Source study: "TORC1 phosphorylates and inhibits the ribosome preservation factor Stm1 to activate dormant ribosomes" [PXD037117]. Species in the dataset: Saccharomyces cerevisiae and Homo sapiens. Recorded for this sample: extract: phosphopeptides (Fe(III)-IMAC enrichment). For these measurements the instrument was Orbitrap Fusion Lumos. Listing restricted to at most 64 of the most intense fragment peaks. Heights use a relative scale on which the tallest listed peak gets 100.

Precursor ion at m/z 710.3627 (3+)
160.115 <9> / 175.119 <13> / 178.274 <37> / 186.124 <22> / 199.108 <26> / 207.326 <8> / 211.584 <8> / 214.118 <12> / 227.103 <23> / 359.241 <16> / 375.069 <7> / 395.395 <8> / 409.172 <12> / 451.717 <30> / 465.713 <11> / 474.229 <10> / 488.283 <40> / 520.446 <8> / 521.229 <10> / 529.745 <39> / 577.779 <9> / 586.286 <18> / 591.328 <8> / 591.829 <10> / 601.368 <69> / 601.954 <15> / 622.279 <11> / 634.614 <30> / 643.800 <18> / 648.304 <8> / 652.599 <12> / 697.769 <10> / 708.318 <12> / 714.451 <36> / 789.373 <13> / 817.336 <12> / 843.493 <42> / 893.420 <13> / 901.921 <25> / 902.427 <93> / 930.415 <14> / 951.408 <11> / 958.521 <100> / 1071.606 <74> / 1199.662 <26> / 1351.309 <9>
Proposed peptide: NVKHS(+79.97)GNIQLDEIIEIAR
Match confidence: very strong, 99%
Mods: phosphorylation on S5; Theoretical neutral mass: 2128.0678 Da; Backbone bonds with an ion: 11 of 17; Precursor neutral mass: 2128.066 Da; Residues whose order the peaks leave open: N1-V2, K3-N7, I16-A17
Ion assignments: 958.521 is y8 | 902.427 is a8 | 1071.606 is y9 | 601.368 is y5 | 843.493 is y7 | 488.283 is y4 | 529.745 is b9 2+ | 714.451 is y6 | 1199.662 is y10 | 186.124 is a2 | 586.286 is b10 2+ | 643.800 is b11 2+ | 359.241 is y3 | 930.415 is b8 | 175.119 is y1 | 409.172 is b7 2+ | 708.318 is b12 2+ | 817.336 is b7 | 214.118 is b2 | 465.713 is b8 2+ | 591.829 is y10-H2O 2+ isotope | 521.229 is b9-NH3 2+ | 591.328 is y10-H2O 2+